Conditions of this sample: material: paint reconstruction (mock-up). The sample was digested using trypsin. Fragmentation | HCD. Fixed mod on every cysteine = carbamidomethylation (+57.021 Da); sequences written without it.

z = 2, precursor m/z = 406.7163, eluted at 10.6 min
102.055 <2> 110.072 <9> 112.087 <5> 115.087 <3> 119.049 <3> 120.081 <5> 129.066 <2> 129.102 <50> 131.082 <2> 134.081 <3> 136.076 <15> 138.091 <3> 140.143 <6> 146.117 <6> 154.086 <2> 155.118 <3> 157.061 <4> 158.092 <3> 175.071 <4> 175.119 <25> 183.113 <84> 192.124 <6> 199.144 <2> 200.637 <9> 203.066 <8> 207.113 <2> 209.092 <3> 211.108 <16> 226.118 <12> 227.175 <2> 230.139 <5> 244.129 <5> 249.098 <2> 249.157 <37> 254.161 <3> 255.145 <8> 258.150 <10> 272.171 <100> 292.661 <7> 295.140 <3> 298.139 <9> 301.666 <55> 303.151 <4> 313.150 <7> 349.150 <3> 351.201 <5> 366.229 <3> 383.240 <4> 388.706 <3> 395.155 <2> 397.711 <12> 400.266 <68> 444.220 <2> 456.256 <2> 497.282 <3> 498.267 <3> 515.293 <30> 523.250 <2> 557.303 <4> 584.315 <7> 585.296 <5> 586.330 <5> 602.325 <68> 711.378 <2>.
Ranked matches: {"[Gln->pyro-Glu]-QVSDKPR": "99%"}
PTMs: cyclisation to pyroglutamate on the N-terminus | Formula: C34H57N11O12 | Matched intensity: 70% | Bonds covered: 6 of 6 | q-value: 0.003 | Measured neutral mass: 811.418 Da
Fragment annotation: [(112.09, "imm R-17"), (158.09, "y1-17"), (175.07, "int. SD-28"), (175.12, "y1"), (183.11, "a2"), (203.07, "int. SD"), (211.11, "b2"), (244.13, "int. DK"), (254.16, "y2-18"), (255.15, "y2-17"), (258.15, "y4^2+"), (272.17, "y2"), (292.66, "y5-18^2+"), (298.14, "b3"), (301.67, "y5^2+"), (351.20, "y6^2+"), (383.24, "y3-17"), (395.16, "b4-18"), (397.71, "p-18^2+"), (400.27, "y3"), (497.28, "y4-18"), (498.27, "y4-17"), (515.29, "y4"), (523.25, "b5-18"), (584.32, "y5-18"), (585.30, "y5-17"), (602.33, "y5")]